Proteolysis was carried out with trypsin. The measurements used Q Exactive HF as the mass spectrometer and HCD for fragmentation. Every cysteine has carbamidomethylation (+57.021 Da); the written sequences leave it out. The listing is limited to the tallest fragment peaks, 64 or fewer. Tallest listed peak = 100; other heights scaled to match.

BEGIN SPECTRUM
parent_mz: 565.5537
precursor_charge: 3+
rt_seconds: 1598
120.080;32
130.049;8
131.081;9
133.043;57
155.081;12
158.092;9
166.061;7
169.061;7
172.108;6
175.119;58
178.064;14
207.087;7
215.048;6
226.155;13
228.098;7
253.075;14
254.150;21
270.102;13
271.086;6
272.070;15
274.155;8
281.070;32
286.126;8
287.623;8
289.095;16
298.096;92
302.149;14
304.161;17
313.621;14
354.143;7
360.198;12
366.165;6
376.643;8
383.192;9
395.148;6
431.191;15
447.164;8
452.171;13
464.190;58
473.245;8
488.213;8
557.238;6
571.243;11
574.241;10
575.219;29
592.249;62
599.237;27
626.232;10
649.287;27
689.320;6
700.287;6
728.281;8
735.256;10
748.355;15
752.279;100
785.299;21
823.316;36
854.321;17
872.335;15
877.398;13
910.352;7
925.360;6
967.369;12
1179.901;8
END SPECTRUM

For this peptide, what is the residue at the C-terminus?
Arginine (R).

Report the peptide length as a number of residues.
It contains 14 residues.

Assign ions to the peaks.
y1 175.119, y2 304.161, y3 464.190, y4 592.249, y5 752.279, y5²⁺ 376.643, y6 823.316, y7 910.352, y8 967.369, b2 298.096, b3 395.148, b4 452.171, b5 599.237, b6 728.281, b7 785.299, b8 872.335, y1-NH3 158.092, y3-NH3 447.164, y4-H2O 574.241, y4-NH3 575.219, y4-H2O²⁺ 287.623, y5-NH3 735.256, b8-H2O 854.321, b9-H2O 925.360, a1 133.043, a2 270.102, a5 571.243, a6 700.287, internal PG 155.081, internal CQ 289.095, internal PGF 302.149, internal PGFE 431.191, internal PGFEG 488.213, Imm-F 120.080

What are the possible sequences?
- CHPGFEGSACQCER [firm]

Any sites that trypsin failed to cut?
None.

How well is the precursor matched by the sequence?
Calculated m/z: 565.5538; error: -0.2 ppm.

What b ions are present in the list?
b2, b3, b4, b5, b6, b7 and b8.